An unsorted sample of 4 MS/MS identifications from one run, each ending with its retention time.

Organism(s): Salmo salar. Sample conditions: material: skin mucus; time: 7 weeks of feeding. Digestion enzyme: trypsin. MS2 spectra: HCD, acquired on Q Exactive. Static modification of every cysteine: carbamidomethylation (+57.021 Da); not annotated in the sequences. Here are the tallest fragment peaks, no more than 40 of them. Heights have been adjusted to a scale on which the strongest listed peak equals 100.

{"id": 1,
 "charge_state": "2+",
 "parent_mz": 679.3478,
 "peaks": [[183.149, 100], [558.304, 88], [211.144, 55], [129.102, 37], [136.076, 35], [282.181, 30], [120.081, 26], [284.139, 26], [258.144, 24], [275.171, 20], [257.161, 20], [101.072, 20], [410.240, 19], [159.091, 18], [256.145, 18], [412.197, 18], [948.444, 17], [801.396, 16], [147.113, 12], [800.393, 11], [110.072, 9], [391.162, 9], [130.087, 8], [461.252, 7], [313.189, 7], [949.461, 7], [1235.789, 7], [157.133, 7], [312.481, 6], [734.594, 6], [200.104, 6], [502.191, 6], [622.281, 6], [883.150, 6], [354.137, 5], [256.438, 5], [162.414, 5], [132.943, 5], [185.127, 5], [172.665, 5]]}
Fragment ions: 147.113 [y1] | 275.171 [y2] | 461.252 [y3] | 558.304 [y4] | 801.396 [y7] | 211.144 [b2] | 282.181 [b3] | 410.240 [b4] | 800.393 [b8] | 129.102 [y1-H2O] | 130.087 [y1-NH3] | 257.161 [y2-H2O] | 258.144 [y2-NH3] | 183.149 [a2] | 157.133 [int LA-CO] | 185.127 [int LA] | 200.104 [int AQ] | 256.145 [int PW-CO] | 284.139 [int PW] | 313.189 [int LAQ] | 391.162 [int FGAD] | 412.197 [int PWQ] | 101.072 [Q immonium] | 120.081 [F immonium] | 159.091 [W immonium]
Leading candidate: PLAQFGADPWQK
Probability correct: 99%
RT (min): 39.8

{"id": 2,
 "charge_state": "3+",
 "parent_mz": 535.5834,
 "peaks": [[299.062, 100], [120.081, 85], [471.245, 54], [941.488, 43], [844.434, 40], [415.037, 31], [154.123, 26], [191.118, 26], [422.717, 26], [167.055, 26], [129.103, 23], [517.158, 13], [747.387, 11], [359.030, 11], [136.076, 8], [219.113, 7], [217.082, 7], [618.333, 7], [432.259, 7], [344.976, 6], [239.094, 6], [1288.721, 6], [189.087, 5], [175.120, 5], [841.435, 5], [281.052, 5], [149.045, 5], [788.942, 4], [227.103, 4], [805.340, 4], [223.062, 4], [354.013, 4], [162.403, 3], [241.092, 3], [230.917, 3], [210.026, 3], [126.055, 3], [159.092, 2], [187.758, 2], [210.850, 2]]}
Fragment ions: 175.120 [y1] | 432.259 [y3] | 618.333 [y4] | 747.387 [y5] | 844.434 [y6] | 422.717 [y6^2] | 941.488 [y7] | 471.245 [y7^2] | 219.113 [b2] | 191.118 [a2] | 189.087 [int SE-CO] | 217.082 [int SE] | 227.103 [int PE] | 120.081 [F immonium] | 159.092 [W immonium]
Leading candidate: FASENDPPEWKER
Probability correct: 99%
RT (min): 22.1

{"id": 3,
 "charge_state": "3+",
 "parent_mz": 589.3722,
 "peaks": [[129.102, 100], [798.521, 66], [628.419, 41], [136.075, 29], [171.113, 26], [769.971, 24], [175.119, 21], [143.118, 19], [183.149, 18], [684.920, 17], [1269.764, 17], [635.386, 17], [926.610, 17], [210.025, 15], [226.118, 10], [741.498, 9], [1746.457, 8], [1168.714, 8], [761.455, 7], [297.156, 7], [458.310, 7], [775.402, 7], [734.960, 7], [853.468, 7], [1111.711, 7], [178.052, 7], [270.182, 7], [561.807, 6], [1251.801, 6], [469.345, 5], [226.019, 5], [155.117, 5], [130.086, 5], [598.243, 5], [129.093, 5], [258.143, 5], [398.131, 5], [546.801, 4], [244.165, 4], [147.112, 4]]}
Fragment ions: 175.119 [y1] | 458.310 [y4] | 628.419 [y6] | 741.498 [y7] | 798.521 [y8] | 926.610 [y9] | 1168.714 [y12] | 1269.764 [y13] | 635.386 [y13^2] | 684.920 [y14^2] | 769.971 [y16^2] | 761.455 [y16-NH3^2] | 143.118 [int VA-CO] | 171.113 [int VA] | 258.143 [int VTG] | 270.182 [int VAV]
Leading candidate: KVAVVTGANKGIGLAIVR
Probability correct: 99%
RT (min): 28.0

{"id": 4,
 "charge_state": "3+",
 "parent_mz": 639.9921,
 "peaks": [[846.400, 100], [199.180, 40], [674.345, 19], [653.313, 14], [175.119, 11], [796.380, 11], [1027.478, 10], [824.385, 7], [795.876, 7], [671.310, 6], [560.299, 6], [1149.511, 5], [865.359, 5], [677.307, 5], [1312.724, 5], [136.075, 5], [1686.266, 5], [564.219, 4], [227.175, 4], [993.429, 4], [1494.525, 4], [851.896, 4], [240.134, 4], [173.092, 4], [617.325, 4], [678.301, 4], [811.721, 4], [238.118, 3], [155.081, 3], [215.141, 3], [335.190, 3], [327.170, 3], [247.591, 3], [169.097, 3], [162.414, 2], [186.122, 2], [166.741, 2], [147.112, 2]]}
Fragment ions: 175.119 [y1] | 677.307 [y5] | 865.359 [y7] | 993.429 [y8] | 1149.511 [y10] | 653.313 [y11^2] | 795.876 [y14^2] | 846.400 [y15^2] | 227.175 [b2] | 199.180 [a2] | 215.141 [int IT] | 796.380 [y14^2 M+1]
Leading candidate: LITGLDRGVQGMCVNER
Probability correct: 99%
RT (min): 32.2